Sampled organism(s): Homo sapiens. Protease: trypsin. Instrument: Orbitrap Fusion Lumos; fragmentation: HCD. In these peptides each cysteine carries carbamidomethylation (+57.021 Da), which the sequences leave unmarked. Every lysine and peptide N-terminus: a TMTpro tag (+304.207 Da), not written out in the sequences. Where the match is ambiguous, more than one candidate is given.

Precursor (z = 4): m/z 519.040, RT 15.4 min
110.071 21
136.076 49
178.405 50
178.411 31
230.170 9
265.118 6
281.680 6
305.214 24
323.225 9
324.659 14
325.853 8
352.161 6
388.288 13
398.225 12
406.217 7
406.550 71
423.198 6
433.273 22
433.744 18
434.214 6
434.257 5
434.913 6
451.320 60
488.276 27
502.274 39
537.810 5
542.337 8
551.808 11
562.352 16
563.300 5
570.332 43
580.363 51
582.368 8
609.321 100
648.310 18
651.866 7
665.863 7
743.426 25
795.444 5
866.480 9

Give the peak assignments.
mz,ion
451.320,y1+
580.363,y2+
743.426,y3+
433.273,b1+
570.332,b2+
795.444,b4+
398.225,b4++
866.480,b5+
433.744,b5++
502.274,b6++
551.808,b7++
609.321,b8++
406.550,b8+++
665.863,b9++
562.352,y2-H2O+
281.680,y2-H2O++
542.337,a2+
352.161,int. HVD
423.198,int. AHVD
434.214,int. HPQA
648.310,int. PQAHVD
110.071,imm H
136.076,imm Y
305.214,cleaved tag

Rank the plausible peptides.
#1 QHPQAHVDIYEK (0.99)

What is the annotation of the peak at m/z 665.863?
m/z 665.863 is identified as b9++, representing the first 9 residues (QHPQAHVDI), charge 2+.

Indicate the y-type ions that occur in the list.
y1, y2 and y3.